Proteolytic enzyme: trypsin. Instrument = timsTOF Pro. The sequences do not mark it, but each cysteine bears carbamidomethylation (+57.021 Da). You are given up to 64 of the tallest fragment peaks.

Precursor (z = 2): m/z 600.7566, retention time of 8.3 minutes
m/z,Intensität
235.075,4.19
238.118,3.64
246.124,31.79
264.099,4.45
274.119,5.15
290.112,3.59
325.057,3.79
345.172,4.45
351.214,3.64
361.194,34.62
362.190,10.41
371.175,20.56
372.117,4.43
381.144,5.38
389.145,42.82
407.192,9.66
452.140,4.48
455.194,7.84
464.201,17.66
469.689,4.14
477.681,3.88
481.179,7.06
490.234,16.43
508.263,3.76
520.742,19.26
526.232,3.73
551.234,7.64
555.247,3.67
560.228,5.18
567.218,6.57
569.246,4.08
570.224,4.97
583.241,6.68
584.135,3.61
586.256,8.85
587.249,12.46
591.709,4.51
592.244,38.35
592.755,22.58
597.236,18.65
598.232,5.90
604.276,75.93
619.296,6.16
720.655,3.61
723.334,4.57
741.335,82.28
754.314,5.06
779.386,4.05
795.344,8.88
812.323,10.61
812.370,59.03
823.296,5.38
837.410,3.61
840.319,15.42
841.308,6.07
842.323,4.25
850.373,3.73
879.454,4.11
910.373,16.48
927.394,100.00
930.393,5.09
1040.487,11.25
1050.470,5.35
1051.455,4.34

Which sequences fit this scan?
CLDAHNEWR (confidence 99%)

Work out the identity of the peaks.
246.124 = a2 | 274.119 = b2 | 361.194 = y2 | 371.175 = y5++ | 381.144 = internal HNE | 389.145 = b3 | 455.194 = y7-H2O++ | 464.201 = y7++ | 490.234 = y3 | 520.742 = y8++ | 569.246 = a5 | 587.249 = y4-NH3 | 592.244 = prec-NH3++ | 597.236 = b5 | 604.276 = y4 | 741.335 = y5 | 795.344 = y6-NH3 | 812.323 = a7 | 812.370 = y6 | 823.296 = b7-NH3 | 840.319 = b7 | 910.373 = y7-NH3 | 927.394 = y7 | 1040.487 = y8

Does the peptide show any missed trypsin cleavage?
No site was missed.